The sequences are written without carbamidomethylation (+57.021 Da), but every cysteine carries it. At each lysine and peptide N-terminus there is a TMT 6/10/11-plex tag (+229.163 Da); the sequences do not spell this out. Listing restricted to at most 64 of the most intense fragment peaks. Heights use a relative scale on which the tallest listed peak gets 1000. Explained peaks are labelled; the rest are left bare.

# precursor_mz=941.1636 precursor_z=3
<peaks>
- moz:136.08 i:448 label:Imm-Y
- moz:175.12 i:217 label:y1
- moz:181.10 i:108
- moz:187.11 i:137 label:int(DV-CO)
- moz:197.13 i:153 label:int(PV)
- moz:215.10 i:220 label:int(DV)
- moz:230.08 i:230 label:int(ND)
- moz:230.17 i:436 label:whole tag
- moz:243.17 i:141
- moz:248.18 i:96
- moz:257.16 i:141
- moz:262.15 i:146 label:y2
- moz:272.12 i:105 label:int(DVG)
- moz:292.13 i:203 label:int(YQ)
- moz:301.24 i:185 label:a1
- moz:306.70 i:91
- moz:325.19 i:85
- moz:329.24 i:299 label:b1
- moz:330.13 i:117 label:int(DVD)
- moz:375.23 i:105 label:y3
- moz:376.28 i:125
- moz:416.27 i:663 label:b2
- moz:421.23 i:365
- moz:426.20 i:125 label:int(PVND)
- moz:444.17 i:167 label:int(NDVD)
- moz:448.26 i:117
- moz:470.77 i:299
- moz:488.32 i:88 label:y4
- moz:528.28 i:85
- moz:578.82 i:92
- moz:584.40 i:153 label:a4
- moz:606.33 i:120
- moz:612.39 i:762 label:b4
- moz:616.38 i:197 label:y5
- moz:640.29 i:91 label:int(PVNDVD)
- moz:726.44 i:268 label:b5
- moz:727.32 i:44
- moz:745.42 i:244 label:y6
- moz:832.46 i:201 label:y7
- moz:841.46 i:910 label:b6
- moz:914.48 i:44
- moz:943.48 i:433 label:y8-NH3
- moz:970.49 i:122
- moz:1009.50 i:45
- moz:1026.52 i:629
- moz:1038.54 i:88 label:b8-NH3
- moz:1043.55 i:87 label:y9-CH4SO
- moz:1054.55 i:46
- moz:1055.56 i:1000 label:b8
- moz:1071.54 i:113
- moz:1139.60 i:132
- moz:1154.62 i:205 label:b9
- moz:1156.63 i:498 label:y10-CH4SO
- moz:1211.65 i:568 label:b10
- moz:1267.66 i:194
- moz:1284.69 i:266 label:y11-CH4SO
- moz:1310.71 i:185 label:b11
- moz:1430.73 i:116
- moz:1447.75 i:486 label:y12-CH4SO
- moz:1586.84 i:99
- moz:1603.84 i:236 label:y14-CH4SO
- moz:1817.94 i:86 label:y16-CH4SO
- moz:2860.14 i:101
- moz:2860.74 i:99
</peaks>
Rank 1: VSPVNDVDVGVYQLM[+15.9949]QSEQLLSR (90%)
Modified residues: oxidation on M15
Calculated monoisotopic mass: 2820.4530 Da
Precursor mass error: +5.6 ppm
Explained intensity: 75%
Bonds covered: 16 of 22
Taxon: Homo sapiens
Observed mass: 2820.469 Da

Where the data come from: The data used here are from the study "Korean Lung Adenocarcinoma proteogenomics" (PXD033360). The sample was sourced from Homo sapiens. The sample: material: lung tissue; clinical group: never-smoker lung adenocarcinoma without EGFR or ALK alteration; extract: tryptic peptides, high-pH reversed-phase fraction, global proteome; fraction: 14. The proteins underwent trypsin digestion. Acquisition: HCD on Q Exactive.